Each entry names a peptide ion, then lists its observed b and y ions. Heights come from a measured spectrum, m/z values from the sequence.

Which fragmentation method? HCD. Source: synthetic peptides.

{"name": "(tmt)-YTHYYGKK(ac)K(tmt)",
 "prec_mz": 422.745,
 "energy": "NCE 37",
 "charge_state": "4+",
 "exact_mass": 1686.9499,
 "mz_array": [273.694, 316.174, 337.742, 366.252, 376.276, 393.234, 397.705, 398.899, 447.784, 494.281, 529.316, 546.381, 597.845, 631.340, 674.476, 731.498, 894.561],
 "intensity_array": [7, 40, 9, 47, 100, 44, 12, 8, 52, 78, 33, 29, 4, 50, 3, 17, 4],
 "assignment": ["y2 2+", "b3 2+", "y3 2+", "y4 2+", "y1", "b1", "b4 2+", "y7 3+", "y5 2+", "b2", "y6 2+", "y2", "y7 2+", "b3", "y3", "y4", "y5"]}

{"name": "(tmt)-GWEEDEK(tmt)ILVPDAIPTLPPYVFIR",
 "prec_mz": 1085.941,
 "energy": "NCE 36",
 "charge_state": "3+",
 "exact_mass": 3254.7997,
 "mz_array": [175.119, 287.192, 435.271, 446.258, 473.271, 602.314, 666.845, 723.387, 731.356, 779.930, 794.456, 829.464, 846.383, 891.509, 935.504, 971.022, 975.426, 1004.593, 1027.564, 1105.641, 1126.614, 1141.198, 1183.156, 1202.693, 1205.719, 1315.777, 1332.684, 1386.814, 1445.768, 1501.841, 1558.852, 1598.894, 1657.920, 1697.963, 1811.047],
 "intensity_array": [5, 3, 1, 6, 2, 4, 28, 46, 3, 100, 5, 94, 16, 32, 38, 26, 4, 4, 18, 5, 2, 2, 1, 73, 3, 5, 3, 18, 3, 5, 5, 38, 5, 4, 2],
 "assignment": ["y1", "b1", "y3", "y7 2+", "b2", "b3", "b7 2+", "b8 2+", "b4", "b9 2+", "y6", "b10 2+", "b5", "y7", "b12 2+", "b13 2+", "b6", "y8", "b14 2+", "y9", "b16 2+", "y18 2+", "b17 2+", "y10", "y19 2+", "y11", "b7", "y12", "b8", "y13", "b9", "y14", "b10", "y15", "y16"]}

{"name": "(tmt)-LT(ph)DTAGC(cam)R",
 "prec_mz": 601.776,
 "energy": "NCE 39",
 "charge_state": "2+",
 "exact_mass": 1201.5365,
 "mz_array": [175.119, 335.150, 343.254, 392.171, 463.208, 524.268, 564.256, 639.295, 679.283, 868.401],
 "intensity_array": [57, 4, 26, 7, 11, 3, 100, 6, 27, 3],
 "assignment": ["y1", "y2", "b1", "y3", "y4", "b2", "y5", "b3", "y6", "b6"]}